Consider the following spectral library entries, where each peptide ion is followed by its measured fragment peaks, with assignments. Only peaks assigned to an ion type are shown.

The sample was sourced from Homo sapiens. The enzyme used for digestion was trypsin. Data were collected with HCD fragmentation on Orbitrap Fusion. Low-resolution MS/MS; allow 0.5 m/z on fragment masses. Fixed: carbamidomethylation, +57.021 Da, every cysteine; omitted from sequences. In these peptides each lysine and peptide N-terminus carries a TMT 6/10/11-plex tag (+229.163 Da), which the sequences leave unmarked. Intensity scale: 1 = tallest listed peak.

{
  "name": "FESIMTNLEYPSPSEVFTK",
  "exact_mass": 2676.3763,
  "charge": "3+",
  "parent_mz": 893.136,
  "m_z": [376.28, 477.36, 593.42, 611.16, 624.43, 625.42, 706.46, 723.64, 804.60, 813.45, 837.57, 838.47, 852.54, 920.51, 939.49, 1036.70, 1037.73, 1052.68, 1053.64, 1165.74, 1220.80, 1221.84, 1294.93],
  "I": [0.899, 0.702, 0.457, 0.225, 1.000, 0.264, 0.995, 0.372, 0.195, 0.245, 0.643, 0.232, 0.330, 0.232, 0.546, 0.377, 0.217, 0.366, 0.269, 0.321, 0.727, 0.618, 0.358],
  "assignment": ["y1", "y2", "b3", "y9++", "y3", "y3 M+1", "b4", "y4", "y12-H2O++", "y12++", "b5", "b5 M+1", "y5", "b6-H2O", "y6", "y7", "y7 M+1", "b7", "b7 M+1", "b8", "y9", "y9 M+1", "b9"]
}
Reliability: 99%

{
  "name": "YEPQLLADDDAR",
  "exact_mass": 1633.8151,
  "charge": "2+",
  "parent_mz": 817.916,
  "m_z": [136.04, 175.14, 229.23, 246.21, 361.26, 365.30, 393.33, 476.30, 494.37, 505.38, 522.39, 619.55, 719.53, 747.48, 832.61, 860.55, 1113.72, 1242.72, 1274.73],
  "I": [0.134, 0.480, 0.194, 1.000, 0.272, 0.274, 0.538, 0.368, 0.248, 0.175, 0.615, 0.147, 0.141, 0.395, 0.170, 0.355, 0.458, 0.215, 0.149],
  "assignment": ["Imm-Y", "y1", "y2-NH3", "y2", "y3", "a1", "b1", "y4", "a2", "b2-NH3", "b2", "b3", "a4", "b4", "a5", "b5", "y10", "y11", "b9"]
}
Reliability: 99%

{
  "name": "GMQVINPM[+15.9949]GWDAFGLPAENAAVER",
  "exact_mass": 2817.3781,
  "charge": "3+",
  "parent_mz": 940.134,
  "m_z": [175.21, 286.21, 456.37, 474.35, 545.40, 546.37, 547.33, 617.51, 645.50, 646.44, 659.45, 660.42, 758.57, 759.65, 788.53, 855.57, 859.69, 872.55, 873.55, 956.59, 957.61, 1069.79, 1116.69, 1126.73, 1127.77, 1273.80, 1274.87, 1344.93, 1345.88, 1459.90],
  "I": [0.150, 0.084, 0.075, 0.072, 0.071, 0.212, 0.061, 0.071, 0.232, 0.095, 0.161, 0.079, 0.221, 0.117, 0.090, 0.059, 0.072, 0.484, 0.255, 1.000, 0.487, 0.082, 0.059, 0.483, 0.231, 0.164, 0.130, 0.097, 0.071, 0.094],
  "assignment": ["y1", "y2-H2O", "y4-H2O", "y4", "y5", "b3", "b3 M+1", "a4", "b4", "b4 M+1", "y6", "y6 M+1", "b5", "b5 M+1", "y7", "b6-NH3", "y8", "b6", "b6 M+1", "y9", "y9 M+1", "y10", "b8", "y11", "y11 M+1", "y12", "y12 M+1", "y13", "y13 M+1", "y14"]
}
Reliability: 99%

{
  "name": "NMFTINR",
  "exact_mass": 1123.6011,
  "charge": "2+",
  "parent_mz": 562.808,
  "m_z": [120.15, 175.10, 289.24, 316.28, 344.30, 447.40, 475.34, 485.43, 503.43, 554.26, 594.40, 622.47, 633.44, 650.42, 723.53, 781.53, 818.63, 836.61, 950.64, 951.59],
  "I": [0.226, 0.832, 0.161, 0.147, 0.432, 0.176, 0.442, 0.204, 0.182, 0.498, 0.125, 0.482, 0.098, 0.212, 1.000, 0.221, 0.118, 0.229, 0.273, 0.116],
  "assignment": ["Imm-F", "y1", "y2", "a1", "b1", "a2", "b2", "y4-H2O", "y4", "precursor-H2O++", "a3", "b3", "y5-NH3", "y5", "b4", "y6", "b5-H2O", "b5", "b6", "b6 M+1"]
}
Reliability: 99%